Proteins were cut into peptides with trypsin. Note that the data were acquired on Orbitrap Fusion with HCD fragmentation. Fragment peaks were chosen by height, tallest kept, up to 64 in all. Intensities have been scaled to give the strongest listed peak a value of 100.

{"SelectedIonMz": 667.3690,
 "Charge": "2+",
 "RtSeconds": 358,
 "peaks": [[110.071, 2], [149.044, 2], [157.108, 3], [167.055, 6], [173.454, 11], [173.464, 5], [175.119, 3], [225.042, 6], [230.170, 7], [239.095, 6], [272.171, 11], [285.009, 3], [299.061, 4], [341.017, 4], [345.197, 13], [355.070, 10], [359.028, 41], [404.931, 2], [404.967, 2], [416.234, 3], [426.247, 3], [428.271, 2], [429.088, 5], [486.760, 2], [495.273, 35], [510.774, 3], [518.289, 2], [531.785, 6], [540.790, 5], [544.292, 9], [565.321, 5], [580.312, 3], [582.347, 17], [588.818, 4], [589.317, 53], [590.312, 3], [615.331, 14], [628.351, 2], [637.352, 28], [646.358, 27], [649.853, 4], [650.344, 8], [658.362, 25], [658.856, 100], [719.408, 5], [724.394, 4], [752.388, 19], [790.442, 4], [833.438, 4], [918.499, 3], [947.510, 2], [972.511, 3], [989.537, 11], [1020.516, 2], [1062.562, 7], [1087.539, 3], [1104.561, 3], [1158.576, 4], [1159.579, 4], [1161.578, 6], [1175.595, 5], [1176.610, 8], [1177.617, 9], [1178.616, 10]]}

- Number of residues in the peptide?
  The peptide has 10 residues.

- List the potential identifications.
  1. (+229.16)-DAQAHPGRPR (confident, 99%)

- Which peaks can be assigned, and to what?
  658.856 is p-17^2+; 495.273 is y9^2+; 658.362 is p-18^2+; 752.388 is b5; 582.347 is y5; 615.331 is b4; 345.197 is b1; 989.537 is y9; 272.171 is y2; 544.292 is b3; 230.170 is intact tag; 1062.562 is b8; 531.785 is b8^2+; 565.321 is y5-17; 719.408 is y6; 724.394 is a5; 790.442 is y7; 972.511 is y9-17; 580.312 is b9^2+; 157.108 is y1-18; 416.234 is b2; 175.119 is y1; 918.499 is y8; 110.071 is H immonium; 428.271 is y3; 486.760 is y9-17^2+

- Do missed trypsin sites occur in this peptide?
  Zero missed sites.

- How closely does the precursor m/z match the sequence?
  The mass error is +1.6 ppm, as the calculated m/z is 667.3680.

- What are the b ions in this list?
  b1, b2, b3, b4, b5, b8 and b9.